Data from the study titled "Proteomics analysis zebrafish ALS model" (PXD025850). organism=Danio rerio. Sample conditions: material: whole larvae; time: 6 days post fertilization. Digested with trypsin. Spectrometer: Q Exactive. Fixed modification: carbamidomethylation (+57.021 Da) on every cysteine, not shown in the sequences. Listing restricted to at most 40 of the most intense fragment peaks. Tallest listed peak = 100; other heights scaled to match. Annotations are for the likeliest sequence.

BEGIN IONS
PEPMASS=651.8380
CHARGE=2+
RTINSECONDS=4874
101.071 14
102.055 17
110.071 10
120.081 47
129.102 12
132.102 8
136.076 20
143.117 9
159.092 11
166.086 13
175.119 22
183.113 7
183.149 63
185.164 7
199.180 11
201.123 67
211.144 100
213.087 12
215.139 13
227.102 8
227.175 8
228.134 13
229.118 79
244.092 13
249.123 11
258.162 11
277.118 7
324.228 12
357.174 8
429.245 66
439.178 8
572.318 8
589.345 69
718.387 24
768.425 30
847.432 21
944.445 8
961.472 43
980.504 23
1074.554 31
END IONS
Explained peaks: 175.119 y1 +R, 589.345 y5, 718.387 y6 +E, 847.432 y7 +E, 961.472 y8 +N, 1074.554 y9 +I, 229.118 b2 +VE, 572.318 y5-NH3, 944.445 y8-NH3, 201.123 a2, 227.102 int. EP, 228.134 int. IN, 244.092 int. NE, 357.174 int. EIN, 102.055 Imm-E, 120.081 Imm-F
Hits: {"VEINEEPFGIR": "99%"}
Mass error: -0.1 ppm
Intensity explained: 50%
Bonds covered: 6 of 10
Protein match: Sucrase-isomaltase, intestinal (si, A0AC58HWA7)
Location: 1043-1053
Taxon: Danio rerio
Neutral mass: 1301.661 Da